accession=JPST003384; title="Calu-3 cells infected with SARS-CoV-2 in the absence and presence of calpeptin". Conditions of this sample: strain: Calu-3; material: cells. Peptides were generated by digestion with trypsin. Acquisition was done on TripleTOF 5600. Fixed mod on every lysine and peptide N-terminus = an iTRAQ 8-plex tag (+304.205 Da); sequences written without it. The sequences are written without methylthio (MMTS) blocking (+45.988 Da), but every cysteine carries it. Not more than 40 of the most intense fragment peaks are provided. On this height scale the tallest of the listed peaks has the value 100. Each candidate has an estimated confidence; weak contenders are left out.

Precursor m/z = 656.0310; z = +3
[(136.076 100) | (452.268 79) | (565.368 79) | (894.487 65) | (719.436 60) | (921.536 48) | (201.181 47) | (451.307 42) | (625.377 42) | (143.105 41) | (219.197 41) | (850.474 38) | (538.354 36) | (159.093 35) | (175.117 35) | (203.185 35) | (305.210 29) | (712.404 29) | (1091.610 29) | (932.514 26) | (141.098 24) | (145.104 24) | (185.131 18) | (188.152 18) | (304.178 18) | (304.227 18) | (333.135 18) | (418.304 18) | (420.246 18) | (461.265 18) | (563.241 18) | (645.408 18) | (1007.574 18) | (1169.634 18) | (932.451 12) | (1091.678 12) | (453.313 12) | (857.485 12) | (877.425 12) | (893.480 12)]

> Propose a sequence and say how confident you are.
FLPGMAIGYSSSK
ID confidence: 90%

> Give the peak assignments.
mz,ion
451.307,y1
538.354,y2
625.377,y3
712.404,y4
932.514,y6
565.368,b2
719.436,b4
850.474,b5
1091.610,b8
136.076,immonium Y
305.210,cleaved tag